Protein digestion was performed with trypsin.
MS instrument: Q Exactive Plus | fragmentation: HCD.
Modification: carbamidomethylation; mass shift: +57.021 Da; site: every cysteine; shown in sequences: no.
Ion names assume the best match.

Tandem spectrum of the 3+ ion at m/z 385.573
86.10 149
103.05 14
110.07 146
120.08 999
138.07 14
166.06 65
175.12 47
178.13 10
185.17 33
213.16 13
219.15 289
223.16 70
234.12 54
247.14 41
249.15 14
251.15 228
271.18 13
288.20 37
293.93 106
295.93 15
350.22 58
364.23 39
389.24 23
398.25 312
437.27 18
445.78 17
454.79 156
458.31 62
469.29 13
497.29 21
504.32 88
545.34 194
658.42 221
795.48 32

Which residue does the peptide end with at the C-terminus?
That is arginine (R).

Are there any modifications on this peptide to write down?
No, nothing to report.

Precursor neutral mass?
Mass (neutral) 1153.697 Da, computed as (m/z − 1.00728) × 3.

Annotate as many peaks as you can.
y(1) +R = 175.12 | y(2) +L = 288.20 | y(4) +GI = 458.31 | y(5) +S = 545.34 | y(6) +L = 658.42 | y(7) +H = 795.48 | y(7)(2+) = 398.25 | y(8)(2+) +L = 454.79 | y(9)(2+) +V = 504.32 | b(2) +FV = 247.14 | b(4) +LH = 497.29 | b(4)(2+) = 249.15 | y(2)-17 = 271.18 | y(7)-18(2+) = 389.24 | y(8)-18(2+) = 445.78 | a(2) = 219.15 | a(4) = 469.29 | int. VL-28 = 185.17 | int. VL = 213.16 | int. LH-28 = 223.16 | int. LH = 251.15 | int. VLH = 350.22 | int. LHL = 364.23 | L/I immonium = 86.10 | H immonium = 110.07 | F immonium = 120.08

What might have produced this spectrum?
FVLHLSGILR (near certain)

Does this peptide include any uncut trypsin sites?
No.

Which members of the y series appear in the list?
y1, y2, y4, y5, y6, y7, y8 and y9.

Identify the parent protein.
Dehydrogenase (WBGene00274908, A0A2A6CYG7, Pristionchus pacificus), residues 218 to 227 (other genes whose proteins hold it: 3).